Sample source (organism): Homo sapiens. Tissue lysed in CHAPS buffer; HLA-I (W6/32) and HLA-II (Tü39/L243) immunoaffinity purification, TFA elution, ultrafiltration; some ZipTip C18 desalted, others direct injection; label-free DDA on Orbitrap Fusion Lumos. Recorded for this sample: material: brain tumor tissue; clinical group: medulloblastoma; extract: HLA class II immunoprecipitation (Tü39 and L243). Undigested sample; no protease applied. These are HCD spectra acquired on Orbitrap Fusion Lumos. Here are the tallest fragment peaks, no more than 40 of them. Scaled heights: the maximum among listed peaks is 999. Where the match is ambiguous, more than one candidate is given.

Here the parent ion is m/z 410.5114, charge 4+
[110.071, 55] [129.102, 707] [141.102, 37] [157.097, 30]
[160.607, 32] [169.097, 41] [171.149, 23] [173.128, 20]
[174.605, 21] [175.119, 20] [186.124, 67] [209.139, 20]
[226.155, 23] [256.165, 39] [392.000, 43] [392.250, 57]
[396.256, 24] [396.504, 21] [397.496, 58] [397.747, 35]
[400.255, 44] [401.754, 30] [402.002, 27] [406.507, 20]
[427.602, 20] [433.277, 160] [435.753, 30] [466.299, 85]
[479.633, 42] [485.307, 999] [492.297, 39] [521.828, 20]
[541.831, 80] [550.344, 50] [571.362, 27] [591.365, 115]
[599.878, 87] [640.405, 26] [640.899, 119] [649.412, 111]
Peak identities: 175.12 = y1; 550.34 = y9²⁺; 599.88 = y10²⁺; 400.26 = y10³⁺; 649.41 = y11²⁺; 433.28 = y11³⁺; 466.30 = y12³⁺; 485.31 = y13³⁺; 396.26 = y14⁴⁺; 186.12 = b2; 435.75 = y7-NH3²⁺; 492.30 = y8-NH3²⁺; 541.83 = y9-NH3²⁺; 591.37 = y10-NH3²⁺; 640.41 = y11-H2O²⁺; 640.90 = y11-NH3²⁺; 169.10 = b2-NH3; 129.10 = int. GV-CO; 157.10 = int. GV; 256.17 = int. GVV; 396.50 = y14⁴⁺ iso1
Assignment: GKGVVVVIKRRSGQR
Probability correct: 90%
PTMs: none; Theoretical neutral mass: 1638.0165 Da; Matched intensity: 83%; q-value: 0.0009